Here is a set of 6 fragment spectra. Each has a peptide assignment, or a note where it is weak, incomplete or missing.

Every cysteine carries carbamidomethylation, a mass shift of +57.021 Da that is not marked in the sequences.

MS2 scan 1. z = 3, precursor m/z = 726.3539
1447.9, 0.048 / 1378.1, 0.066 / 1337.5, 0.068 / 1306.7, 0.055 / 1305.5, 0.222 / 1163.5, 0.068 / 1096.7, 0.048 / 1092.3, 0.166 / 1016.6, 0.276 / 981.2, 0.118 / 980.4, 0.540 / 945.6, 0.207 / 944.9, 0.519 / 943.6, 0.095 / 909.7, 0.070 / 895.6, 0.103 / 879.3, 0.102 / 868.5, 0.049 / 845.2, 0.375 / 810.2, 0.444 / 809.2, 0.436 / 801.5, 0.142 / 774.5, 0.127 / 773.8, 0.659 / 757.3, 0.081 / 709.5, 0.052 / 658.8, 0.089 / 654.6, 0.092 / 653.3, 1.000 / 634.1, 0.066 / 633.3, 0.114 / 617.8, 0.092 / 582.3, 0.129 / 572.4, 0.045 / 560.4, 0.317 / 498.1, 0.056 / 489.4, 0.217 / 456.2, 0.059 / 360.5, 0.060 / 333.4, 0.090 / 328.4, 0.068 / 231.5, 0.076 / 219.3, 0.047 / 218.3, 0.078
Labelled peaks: 218.3 (y2), 360.5 (y4), 489.4 (y5), 560.4 (y6), 582.3 (b12^2), 617.8 (b13^2), 653.3 (b14^2), 773.8 (b17^2), 801.5 (y9), 809.2 (b18^2), 845.2 (b19^2), 879.3 (b8 or y20^2), 909.7 (b20^2), 943.6 (y11), 944.9 (b21^2), 980.4 (b22^2), 1092.3 (b11), 1163.5 (b12), 1305.5 (b14), 1306.7 (b14 13C), 1447.9 (b16)
ID: VGPS(+79.97)ESEIAAAAAAAAVAAEAAAK
P(correct): 45%
Runners-up: VGPSES(+79.97)EIAAAAAAAAVAAEAAAK (40%)

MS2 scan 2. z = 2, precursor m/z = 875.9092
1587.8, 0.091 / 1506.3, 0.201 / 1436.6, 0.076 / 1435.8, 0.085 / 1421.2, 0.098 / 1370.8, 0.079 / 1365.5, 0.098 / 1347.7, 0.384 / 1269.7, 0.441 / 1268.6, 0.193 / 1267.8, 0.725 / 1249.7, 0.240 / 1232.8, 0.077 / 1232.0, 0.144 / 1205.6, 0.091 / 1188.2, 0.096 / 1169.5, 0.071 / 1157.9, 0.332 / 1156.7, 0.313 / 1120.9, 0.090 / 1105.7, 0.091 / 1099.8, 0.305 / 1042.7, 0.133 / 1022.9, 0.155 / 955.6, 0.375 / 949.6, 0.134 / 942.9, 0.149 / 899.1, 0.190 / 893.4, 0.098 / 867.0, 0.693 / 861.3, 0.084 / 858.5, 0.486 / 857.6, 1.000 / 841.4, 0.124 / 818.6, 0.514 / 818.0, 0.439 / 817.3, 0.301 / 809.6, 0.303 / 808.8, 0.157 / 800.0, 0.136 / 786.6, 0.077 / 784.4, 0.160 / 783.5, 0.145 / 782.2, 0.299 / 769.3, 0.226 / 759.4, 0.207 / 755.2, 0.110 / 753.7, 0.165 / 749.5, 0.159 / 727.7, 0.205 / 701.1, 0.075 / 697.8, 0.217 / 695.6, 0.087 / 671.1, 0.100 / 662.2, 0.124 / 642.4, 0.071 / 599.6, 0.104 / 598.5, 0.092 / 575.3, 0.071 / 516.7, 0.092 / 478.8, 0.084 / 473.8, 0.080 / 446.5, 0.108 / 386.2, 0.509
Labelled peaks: 386.2 (y4), 727.7 (y9), 784.4 (y10), 841.4 (y11), 867.0 (p-18^2), 949.6 (b12-18), 955.6 (y13), 1042.7 (y14), 1099.8 (y15), 1156.7 (y16), 1267.8 (b18-98), 1269.7 (y17), 1347.7 (b18-18), 1370.8 (y18), 1435.8 (b20-98), 1436.6 (b20-98 13C)
ID: GVS(+79.97)GTLGGSGGGGGGGGLPAAK
P(correct): 90%
Runners-up: GVSGT(+79.97)LGGSGGGGGGGGLPAAK (10%)
Mass error: -0.5 ppm
Bonds covered: 10 of 21
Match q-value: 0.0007

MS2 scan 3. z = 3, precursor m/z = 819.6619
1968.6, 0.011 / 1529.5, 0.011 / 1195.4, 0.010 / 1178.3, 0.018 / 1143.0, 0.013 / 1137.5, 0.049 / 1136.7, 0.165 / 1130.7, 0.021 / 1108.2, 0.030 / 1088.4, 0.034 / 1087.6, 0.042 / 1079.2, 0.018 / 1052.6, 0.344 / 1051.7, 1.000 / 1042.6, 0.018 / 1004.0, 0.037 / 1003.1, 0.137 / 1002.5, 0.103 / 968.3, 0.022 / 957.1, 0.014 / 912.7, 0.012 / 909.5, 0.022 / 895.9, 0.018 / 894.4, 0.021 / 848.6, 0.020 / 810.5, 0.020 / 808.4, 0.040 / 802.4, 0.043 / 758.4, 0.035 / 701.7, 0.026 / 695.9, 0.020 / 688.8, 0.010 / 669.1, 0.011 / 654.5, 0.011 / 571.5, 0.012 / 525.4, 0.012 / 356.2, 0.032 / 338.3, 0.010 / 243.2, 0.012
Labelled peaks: 356.2 (b4), 701.7 (y22^3), 758.4 (y24^3), 848.6 (y7), 909.5 (b11-18), 1002.5 (y22-98^2), 1003.1 (y21^2), 1051.7 (y22^2), 1087.6 (y24-98^2), 1108.2 (y23^2), 1130.7 (y9), 1136.7 (y24^2)
ID: NAGLPAM(+15.99)AAGGGGGGGDS(+79.97)DDEDTGRR
P(correct): 60%
Runners-up: NAGLPAM(+15.99)AAGGGGGGGDSDDEDT(+79.97)GRR (30%)

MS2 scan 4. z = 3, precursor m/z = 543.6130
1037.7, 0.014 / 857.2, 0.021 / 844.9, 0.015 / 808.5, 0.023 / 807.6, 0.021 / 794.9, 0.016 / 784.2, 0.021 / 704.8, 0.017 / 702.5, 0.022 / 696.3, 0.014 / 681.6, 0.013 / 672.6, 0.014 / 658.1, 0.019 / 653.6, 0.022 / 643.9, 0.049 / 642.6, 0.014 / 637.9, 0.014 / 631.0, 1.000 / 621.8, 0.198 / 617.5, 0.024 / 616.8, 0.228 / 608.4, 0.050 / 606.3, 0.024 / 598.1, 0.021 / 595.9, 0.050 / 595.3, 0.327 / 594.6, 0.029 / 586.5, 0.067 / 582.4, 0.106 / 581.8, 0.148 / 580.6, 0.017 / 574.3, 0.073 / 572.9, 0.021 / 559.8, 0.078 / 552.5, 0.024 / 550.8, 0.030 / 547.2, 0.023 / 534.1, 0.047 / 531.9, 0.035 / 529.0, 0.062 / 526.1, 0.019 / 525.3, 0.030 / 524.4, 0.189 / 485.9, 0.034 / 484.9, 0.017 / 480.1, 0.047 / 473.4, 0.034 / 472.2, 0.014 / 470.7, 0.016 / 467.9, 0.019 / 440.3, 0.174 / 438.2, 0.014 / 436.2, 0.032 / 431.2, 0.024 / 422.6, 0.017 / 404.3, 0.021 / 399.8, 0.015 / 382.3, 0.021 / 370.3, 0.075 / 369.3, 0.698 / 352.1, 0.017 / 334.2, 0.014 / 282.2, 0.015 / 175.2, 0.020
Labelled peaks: 369.3 (y3), 370.3 (y3 13C), 382.3 (b7^2), 404.3 (b9-98^2), 436.2 (b4-98), 440.3 (y4), 524.4 (b11^2), 534.1 (b4), 559.8 (b12^2), 574.3 (b5-17), 581.8 (b14-98^2), 582.4 (y6), 595.3 (b13^2), 621.8 (b14-18^2), 631.0 (b14^2), 807.6 (b9-98)
ID: S(+79.97)RLPGTAAAAAAAAPPR
P(correct): 90%
Runners-up: SRLPGT(+79.97)AAAAAAAAPPR (10%)
Mass error: -1.5 ppm
Bonds covered: 6 of 16
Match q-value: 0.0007

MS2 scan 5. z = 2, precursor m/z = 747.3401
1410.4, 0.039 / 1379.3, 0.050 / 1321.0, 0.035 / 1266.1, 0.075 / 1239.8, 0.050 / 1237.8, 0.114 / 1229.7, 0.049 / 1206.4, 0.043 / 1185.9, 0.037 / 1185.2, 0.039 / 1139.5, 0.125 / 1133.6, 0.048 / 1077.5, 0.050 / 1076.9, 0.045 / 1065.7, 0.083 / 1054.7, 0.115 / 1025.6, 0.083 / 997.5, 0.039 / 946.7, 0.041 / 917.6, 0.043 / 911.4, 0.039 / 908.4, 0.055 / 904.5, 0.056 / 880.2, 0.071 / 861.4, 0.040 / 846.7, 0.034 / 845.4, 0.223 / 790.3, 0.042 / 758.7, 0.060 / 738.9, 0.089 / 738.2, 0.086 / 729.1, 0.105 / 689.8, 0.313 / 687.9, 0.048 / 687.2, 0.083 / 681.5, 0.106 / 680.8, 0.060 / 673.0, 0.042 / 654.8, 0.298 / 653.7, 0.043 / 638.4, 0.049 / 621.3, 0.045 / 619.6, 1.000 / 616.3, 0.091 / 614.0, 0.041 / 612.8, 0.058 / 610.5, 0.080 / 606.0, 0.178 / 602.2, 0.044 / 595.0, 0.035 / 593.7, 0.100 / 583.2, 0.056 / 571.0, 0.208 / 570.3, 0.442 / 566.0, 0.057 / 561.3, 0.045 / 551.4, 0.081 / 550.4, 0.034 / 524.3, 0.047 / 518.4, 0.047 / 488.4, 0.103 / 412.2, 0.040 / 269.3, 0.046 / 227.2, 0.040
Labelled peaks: 488.4 (y6), 551.4 (b7-98), 561.3 (b6-17), 570.3 (y15-98^2), 571.0 (y14^2), 606.0 (y16-98^2), 610.5 (y15-18^2), 616.3 (y8), 619.6 (y15^2), 621.3 (a7), 638.4 (b8-98), 654.8 (y16^2), 687.2 (y9), 738.2 (p-18^2), 790.3 (b9-17), 845.4 (y11), 861.4 (b10-17), 908.4 (b12-98), 1077.5 (b13), 1139.5 (y15-98), 1237.8 (y15)
ID: ANAPGS(+79.97)ASAAGAAGAAAK
P(correct): 95%
Mass error: -1.0 ppm
Bonds covered: 8 of 17
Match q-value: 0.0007

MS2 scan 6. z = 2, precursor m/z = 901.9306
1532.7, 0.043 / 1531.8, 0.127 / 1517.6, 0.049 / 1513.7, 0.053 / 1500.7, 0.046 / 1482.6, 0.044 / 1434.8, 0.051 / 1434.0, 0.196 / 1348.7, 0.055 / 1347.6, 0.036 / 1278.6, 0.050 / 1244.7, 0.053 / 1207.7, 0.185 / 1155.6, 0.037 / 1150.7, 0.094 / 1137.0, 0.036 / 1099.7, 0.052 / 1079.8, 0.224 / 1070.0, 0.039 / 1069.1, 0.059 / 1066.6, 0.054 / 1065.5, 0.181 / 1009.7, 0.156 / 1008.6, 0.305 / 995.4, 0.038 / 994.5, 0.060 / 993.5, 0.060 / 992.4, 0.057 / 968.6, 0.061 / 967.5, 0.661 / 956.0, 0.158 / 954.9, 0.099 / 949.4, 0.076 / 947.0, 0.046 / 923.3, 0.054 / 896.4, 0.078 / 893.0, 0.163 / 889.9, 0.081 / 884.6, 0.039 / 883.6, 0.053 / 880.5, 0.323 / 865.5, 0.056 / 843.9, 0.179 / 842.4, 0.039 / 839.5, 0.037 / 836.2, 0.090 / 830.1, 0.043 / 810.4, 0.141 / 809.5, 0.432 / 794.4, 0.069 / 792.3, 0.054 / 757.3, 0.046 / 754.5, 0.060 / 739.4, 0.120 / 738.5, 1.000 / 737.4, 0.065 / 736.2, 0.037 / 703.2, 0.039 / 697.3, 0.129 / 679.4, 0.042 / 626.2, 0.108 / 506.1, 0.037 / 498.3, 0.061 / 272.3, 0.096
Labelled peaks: 272.3 (y2), 498.3 (b7-98), 626.2 (b9-98), 697.3 (b10-98), 738.5 (y8), 739.4 (y8 13C), 754.5 (b11-98), 809.5 (y9), 810.4 (y9 13C), 880.5 (y10), 893.0 (p-18^2), 896.4 (b13-98), 967.5 (b14-98), 968.6 (b14-98 13C), 994.5 (b13), 995.4 (b13 13C), 1008.6 (y12), 1009.7 (y12 13C), 1065.5 (b14), 1066.6 (b14 13C), 1079.8 (y13), 1150.7 (y14), 1207.7 (y15), 1347.6 (b18), 1513.7 (b20-18), 1531.8 (b20), 1532.7 (b20 13C)
ID: AS(+79.97)ASGAAGAAGAAAPGGAALPR
P(correct): 55%
Runners-up: ASAS(+79.97)GAAGAAGAAAPGGAALPR (40%)

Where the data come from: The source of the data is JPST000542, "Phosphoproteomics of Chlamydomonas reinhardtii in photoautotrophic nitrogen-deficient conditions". The study asks which phosphorylation events depend on the kinase TAR1 in Chlamydomonas reinhardtii under photoautotrophic nitrogen-deficient conditions with air containing 5% CO2. Wild type, the tar1-1 mutant and a third line (C1, probably a complemented line) were sampled at 0, 0.5 and 6 h, with four replicates each, for phosphoproteomics. Phosphopeptide-enriched digests of Chlamydomonas cells analysed by LC-MS/MS on an LTQ Orbitrap. Peptides were generated by digestion with trypsin. The mass spectrometer used for acquisition was LTQ Orbitrap. Expect fragment mass errors of up to 0.5 m/z.